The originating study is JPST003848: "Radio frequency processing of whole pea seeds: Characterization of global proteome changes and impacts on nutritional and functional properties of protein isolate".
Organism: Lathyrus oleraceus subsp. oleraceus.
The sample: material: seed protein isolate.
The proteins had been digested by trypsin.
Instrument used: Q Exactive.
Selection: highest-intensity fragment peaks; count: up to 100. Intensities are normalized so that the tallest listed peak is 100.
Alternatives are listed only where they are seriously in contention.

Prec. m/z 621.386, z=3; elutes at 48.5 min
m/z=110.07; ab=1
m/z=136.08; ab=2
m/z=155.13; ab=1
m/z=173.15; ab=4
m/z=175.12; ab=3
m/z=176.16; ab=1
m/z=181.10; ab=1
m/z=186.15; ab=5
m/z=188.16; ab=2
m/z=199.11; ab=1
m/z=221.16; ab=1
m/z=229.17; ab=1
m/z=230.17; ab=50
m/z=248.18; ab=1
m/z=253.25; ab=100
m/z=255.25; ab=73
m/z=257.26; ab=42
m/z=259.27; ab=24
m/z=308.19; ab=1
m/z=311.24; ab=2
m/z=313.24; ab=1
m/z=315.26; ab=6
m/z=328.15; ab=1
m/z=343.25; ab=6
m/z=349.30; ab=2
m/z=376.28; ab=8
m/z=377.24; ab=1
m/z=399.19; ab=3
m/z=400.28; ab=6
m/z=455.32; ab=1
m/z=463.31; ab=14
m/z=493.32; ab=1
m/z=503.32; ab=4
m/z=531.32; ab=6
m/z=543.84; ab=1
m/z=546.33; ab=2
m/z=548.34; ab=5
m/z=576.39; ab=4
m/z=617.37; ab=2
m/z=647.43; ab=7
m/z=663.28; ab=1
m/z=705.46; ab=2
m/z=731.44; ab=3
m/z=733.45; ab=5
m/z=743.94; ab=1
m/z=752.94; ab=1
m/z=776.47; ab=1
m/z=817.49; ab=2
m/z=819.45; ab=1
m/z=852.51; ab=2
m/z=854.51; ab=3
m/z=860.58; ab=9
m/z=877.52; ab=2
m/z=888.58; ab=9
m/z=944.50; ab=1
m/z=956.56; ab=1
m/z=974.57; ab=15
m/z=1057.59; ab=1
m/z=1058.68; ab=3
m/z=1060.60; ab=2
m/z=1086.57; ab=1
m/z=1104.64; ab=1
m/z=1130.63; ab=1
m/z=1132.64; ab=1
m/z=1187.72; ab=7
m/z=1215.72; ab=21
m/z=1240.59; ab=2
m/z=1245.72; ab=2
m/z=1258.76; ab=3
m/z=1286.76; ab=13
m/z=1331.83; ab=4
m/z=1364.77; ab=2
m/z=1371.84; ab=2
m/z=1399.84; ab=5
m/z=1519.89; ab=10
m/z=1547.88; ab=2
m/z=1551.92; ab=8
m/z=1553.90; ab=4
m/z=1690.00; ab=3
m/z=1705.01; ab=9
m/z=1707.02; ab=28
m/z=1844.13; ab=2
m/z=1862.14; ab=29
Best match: [+229.1629]-LGMK[+229.1629]PTEAISK[+229.1629]
Est. probability: 99%
Also possible: none close
Modified residues: a TMT 6/10/11-plex tag on the N-terminus, a TMT 6/10/11-plex tag on K4 and a TMT 6/10/11-plex tag on K11; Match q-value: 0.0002; Order taken from the database: none
Peak identities: 376.28: y1, 463.31: y2, 576.39: y3, 647.43: y4, 776.47: y5, 877.52: y6, 974.57: y7, 1331.83: y8, 1519.89: y10, 343.25: b1, 400.28: b2, 531.32: b3, 888.58: b4, 493.32: b5²⁺, 543.84: b6²⁺, 1215.72: b7, 1286.76: b8, 1399.84: b9, 743.94: b10²⁺, 956.56: y7-H2O, 315.26: a1, 503.32: a3, 860.58: a4, 1187.72: a7, 1258.76: a8, 1371.84: a9, 1862.14: precursor, 328.15: internal PTE, 399.19: internal PTEA, 546.33: internal GMK[+229.1629], 230.17: intact tag